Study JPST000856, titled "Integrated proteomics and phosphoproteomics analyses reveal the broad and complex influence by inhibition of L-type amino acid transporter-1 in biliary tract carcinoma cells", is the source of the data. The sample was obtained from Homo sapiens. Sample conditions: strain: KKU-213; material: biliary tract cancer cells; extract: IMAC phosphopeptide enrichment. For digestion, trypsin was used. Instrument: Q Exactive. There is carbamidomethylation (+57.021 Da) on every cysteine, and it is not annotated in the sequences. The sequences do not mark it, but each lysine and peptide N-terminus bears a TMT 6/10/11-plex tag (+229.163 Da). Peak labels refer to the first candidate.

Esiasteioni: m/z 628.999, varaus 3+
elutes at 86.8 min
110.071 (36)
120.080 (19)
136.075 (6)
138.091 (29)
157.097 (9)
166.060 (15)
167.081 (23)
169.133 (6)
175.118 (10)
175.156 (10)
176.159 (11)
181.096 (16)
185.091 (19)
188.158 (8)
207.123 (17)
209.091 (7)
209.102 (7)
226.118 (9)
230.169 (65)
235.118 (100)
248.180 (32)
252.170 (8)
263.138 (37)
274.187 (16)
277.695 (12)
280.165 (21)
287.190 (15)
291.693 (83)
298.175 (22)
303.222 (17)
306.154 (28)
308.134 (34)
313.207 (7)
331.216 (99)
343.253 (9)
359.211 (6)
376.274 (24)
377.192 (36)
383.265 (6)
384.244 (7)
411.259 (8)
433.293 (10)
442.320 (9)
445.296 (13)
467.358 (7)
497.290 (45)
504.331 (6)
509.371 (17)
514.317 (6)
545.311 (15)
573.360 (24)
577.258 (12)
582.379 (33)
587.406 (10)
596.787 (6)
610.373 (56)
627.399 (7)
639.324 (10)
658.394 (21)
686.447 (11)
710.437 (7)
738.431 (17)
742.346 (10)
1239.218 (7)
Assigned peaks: none made
Putative IDs: unassigned
Observed mass: 1883.975 Da